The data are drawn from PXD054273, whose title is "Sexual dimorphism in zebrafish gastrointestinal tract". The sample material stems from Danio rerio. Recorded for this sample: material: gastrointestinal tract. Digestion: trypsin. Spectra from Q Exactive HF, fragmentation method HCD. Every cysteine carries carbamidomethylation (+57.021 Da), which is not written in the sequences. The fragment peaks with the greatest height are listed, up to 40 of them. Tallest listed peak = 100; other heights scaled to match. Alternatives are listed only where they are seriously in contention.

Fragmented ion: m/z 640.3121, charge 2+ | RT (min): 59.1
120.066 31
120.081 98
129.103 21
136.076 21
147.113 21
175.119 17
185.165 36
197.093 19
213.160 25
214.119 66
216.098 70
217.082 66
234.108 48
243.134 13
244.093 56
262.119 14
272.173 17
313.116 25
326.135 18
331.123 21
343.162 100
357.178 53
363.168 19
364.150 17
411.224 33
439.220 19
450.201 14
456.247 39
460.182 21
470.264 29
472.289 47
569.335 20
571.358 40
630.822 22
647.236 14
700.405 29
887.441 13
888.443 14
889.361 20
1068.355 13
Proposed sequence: VNELLDQSFNT
Posterior probability: 0.99
Next best: none
PTMs: none
Formula: C55H86N14O21
Calculated monoisotopic mass: 1278.6092 Da
Species: Danio rerio
Measured neutral mass: 1278.610 Da
Peptide ends: one end was not made by the enzyme
Residues whose order the peaks leave open: V1-N2, D6-F9
Matched peaks: 343.16 = b3, 120.08 = immonium F, 216.10 = y2-H2O, 217.08 = y2-NH3, 214.12 = b2, 244.09 = int(NE), 357.18 = int(NEL), 234.11 = y2, 456.25 = b4, 120.07 = y1, 470.26 = int(NELL), 313.12 = int(DQS-H2O), 331.12 = int(DQS), 569.34 = b5, 363.17 = y3-H2O, 197.09 = b2-NH3, 439.22 = b4-NH3, 326.14 = b3-NH3, 364.15 = y3-NH3, 450.20 = y4-H2O, 262.12 = int(FN), 243.13 = int(EL)